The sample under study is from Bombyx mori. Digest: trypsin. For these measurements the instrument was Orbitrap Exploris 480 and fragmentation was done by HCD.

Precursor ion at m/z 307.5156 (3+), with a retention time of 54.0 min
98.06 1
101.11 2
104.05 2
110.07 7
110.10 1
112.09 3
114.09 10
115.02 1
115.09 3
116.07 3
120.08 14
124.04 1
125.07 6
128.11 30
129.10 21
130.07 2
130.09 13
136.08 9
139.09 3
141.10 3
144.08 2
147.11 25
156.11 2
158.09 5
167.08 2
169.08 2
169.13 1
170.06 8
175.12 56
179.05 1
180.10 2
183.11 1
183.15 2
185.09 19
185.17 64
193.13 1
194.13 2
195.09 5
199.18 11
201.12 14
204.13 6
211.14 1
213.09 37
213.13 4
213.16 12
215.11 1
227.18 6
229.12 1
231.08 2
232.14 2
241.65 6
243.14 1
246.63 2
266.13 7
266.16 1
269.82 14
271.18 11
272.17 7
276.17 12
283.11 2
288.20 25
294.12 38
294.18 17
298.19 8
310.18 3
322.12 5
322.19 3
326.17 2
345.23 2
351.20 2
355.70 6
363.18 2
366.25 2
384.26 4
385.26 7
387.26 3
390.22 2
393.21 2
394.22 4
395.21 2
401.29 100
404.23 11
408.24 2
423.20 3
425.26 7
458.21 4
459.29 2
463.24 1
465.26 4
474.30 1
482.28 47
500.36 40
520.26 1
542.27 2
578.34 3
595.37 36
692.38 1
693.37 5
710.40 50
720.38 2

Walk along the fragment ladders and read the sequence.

Since the precursor at m/z 307.5156 has charge 3+, its neutral mass is 919.525 Da.

y ions: C-terminus first, starting mass water plus a proton (19.018):
y1 175.12: +156.10 = R
y2 288.20: +113.08 = L/I
y3 425.26: +137.06 = H
y4 482.28: +57.02 = G
y5 595.37: +113.09 = L/I
y6 710.40: +115.03 = D
Subtracting the last y ion from MH+: 210.13 = maybe L/I + P; order not shown

Take a proton (1.007) as the start and read the b series from the N-terminus:
b2 211.14: +210.13 = maybe L/I + P; order not shown
b3 326.17: +115.03 = D

What the steps support is <210.13>DLGHLR; they leave the rest open. L is written for L/I.

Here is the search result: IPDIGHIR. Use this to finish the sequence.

210.13 = IP (calculated 210.137)
Whole peptide: calculated 919.524 Da, measured 919.525.

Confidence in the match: 99%
Annotation: 110.07: H immonium, 112.09: R-NH3 immonium, 158.09: y1-NH3, 175.12: y1, 183.15: a2, 193.13: b2-H2O, 211.14: b2, 213.13: y3++, 241.65: y4++, 269.82: y7+++, 271.18: y2-NH3, 288.20: y2, 298.19: y5++, 326.17: b3, 355.70: y6++, 404.23: y7++, 408.24: y3-NH3, 423.20: int(DIGH), 425.26: y3, 465.26: y4-NH3, 482.28: y4, 520.26: int(PDIGH), 578.34: y5-NH3, 595.37: y5, 692.38: y6-H2O, 693.37: y6-NH3, 710.40: y6